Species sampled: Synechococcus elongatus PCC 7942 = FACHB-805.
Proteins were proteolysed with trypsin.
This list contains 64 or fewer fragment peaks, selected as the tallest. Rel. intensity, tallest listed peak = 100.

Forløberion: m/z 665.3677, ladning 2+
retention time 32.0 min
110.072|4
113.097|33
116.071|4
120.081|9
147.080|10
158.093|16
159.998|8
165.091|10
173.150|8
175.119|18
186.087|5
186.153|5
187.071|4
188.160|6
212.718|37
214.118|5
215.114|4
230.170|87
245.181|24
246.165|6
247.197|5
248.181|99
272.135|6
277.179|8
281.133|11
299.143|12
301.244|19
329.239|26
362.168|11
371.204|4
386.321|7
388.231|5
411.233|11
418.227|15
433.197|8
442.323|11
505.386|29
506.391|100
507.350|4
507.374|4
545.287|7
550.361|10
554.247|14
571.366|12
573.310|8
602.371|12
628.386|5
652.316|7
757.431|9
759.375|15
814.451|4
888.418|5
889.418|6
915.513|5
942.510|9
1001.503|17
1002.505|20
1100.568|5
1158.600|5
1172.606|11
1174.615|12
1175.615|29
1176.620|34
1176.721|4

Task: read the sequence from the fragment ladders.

At charge 2+, a precursor m/z of 665.3677 gives a neutral mass of 1328.721 Da.

y series from the C-terminal end, starting value H2O + H+ (19.018):
y1 175.119: +156.101 = R
y ion 388.231: +213.112 = a mass that would fit G + R, or N + V
y ion 573.310: +185.079 = a mass that would fit A + N, or G + Q
y ion 759.375: +186.065 = a mass that would fit W, or A + D, or E + G
y ion 888.418: +129.043 = E
y ion 1001.503: +113.085 = L/I
Going from the last y ion to the whole peptide (MH+): 328.23 = V with the terminal +229.16

b series (read from the N-terminus; start 1.007, a proton):
b1 329.239: +328.232 = V with the terminal +229.16
b2 442.323: +113.084 = L/I
b3 571.366: +129.043 = E
b4 628.386: +57.020 = G
b5 757.431: +129.045 = E
b6 814.451: +57.020 = G
b7 942.510: +128.059 = Q

Partial sequence: (+229.16)-VLEGEGQ[213.112]R. Read L as L or I.

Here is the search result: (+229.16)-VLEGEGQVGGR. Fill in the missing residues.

Gap 213.112 -> VGG (213.111)
The peptide's calculated mass is 1328.725 Da.

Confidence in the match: confident, 99%
Marked peaks: y1 = 175.119, y4 = 388.231, y6 = 573.310, y8 = 759.375, y9 = 888.418, y10 = 1001.503, b1 = 329.239, b2 = 442.323, b3 = 571.366, b4 = 628.386, b5 = 757.431, b6 = 814.451, b7 = 942.510, y1-NH3 = 158.093, y2-NH3 = 215.114, y3-NH3 = 272.135, y4-NH3 = 371.204, a1 = 301.244, internal-VGG = 214.118, tag ion = 230.170, y10 isotope = 1002.505